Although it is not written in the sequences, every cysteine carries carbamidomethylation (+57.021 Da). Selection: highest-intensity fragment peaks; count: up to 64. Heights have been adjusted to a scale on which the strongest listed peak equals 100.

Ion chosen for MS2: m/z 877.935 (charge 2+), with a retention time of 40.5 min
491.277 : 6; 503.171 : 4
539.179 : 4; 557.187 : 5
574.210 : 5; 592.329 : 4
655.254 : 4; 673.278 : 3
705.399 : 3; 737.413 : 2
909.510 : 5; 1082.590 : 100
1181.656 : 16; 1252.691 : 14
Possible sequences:
  DSNGEAVPFTFVLGSSK (fairly confident)
Matched intensity: 91%; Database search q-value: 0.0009; Residues the ladder does not order: D1-E5, P8-T10, F11-V12, L13-K17
Identified fragments:
491.277 → y5
503.171 → b5
557.187 → b6-NH3
574.210 → b6
673.278 → b7
705.399 → int. PFTFVL
737.413 → y7
1082.590 → y10
1181.656 → y11
1252.691 → y12

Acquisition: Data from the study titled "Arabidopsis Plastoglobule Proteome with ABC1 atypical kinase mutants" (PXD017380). Organism of origin: Arabidopsis thaliana. The study asks how loss of ABC1 atypical kinases changes the protein composition of chloroplast plastoglobules and thylakoids in Arabidopsis. Wild type and null mutants abc1k1, abc1k3 and abc1k6 were grown on soil, and plastoglobule and thylakoid proteins were separated on two gels (biological replicates). Each lane was cut into gel slices and analysed by label-free LC-MS/MS. The sample: strain: Col-0; time: 2.5 weeks growth; medium: soil, 16 hour photoperiod. Protease: trypsin. Instrument: Q Exactive.